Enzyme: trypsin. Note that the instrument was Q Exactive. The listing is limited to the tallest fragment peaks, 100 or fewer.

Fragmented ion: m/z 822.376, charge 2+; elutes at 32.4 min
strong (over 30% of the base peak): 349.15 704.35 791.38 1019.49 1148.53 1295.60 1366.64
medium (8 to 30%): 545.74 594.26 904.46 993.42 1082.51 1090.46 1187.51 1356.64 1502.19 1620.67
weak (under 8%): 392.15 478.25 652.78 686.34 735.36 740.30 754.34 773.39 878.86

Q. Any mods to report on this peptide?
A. None to report.

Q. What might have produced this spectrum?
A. NYAFEDISPEETTK - 99%

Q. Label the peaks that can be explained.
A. 1295.60: y(11) | 1366.64: y(12) | 791.38: y(7) | 704.35: y(6) | 1148.53: y(10) | 349.15: b(3) | 1019.49: y(9) | 904.46: y(8) | 478.25: y(4) | 686.34: y(6)-H2O | 740.30: b(6)

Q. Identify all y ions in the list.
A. y4, y6, y7, y8, y9, y10, y11 and y12.

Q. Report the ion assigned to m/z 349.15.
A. m/z 349.15 is due to b(3), that is, the first 3 residues (NYA), charge 1+.

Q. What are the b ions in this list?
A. b3 and b6.

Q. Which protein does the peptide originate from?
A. Protein TIC 40, chloroplastic (TIC40, Q9FMD5), residues 232 to 245 (shared; other genes: 2).